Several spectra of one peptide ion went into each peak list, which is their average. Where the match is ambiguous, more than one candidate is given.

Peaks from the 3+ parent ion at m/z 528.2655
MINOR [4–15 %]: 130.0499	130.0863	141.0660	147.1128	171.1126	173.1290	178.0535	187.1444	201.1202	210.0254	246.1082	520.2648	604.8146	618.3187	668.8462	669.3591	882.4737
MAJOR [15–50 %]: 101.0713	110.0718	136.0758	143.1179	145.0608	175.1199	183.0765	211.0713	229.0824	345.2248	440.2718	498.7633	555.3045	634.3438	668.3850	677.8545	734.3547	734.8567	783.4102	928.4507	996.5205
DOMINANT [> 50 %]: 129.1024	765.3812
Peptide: [+42.0106]-DASGTINVDIDHKR - 99%
Modified residues: acetylation on the N-terminus
Molecular formula: C65H107N21O25
Calculated mass: 1581.7747 Da
Intensity explained: 45%
From protein: Protein YgiW (ygiW, P0ADU5)
Protein positions: 80-93
Taxon: Escherichia coli
Order not shown by the fragments: D1-A2, G4-I6, H12-K13
Assigned peaks: y1 (175.1199) | y3 (440.2718) | y4 (555.3045) | y5 (668.3850) | y6 (783.4102) | y7 (882.4737) | y8 (996.5205) | y8^2 (498.7633) | y11^2 (634.3438) | y12^2 (677.8545) | b2 (229.0824) | y12-H2O^2 (668.8462) | b2-H2O (211.0713) | a1 (130.0499) | internal-SG (145.0608) | internal-SGT (246.1082) | imm H (110.0718) | y12-H2O^2 isotope (669.3591)

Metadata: The sample was taken from Escherichia coli. Fragmentation was carried out by HCD.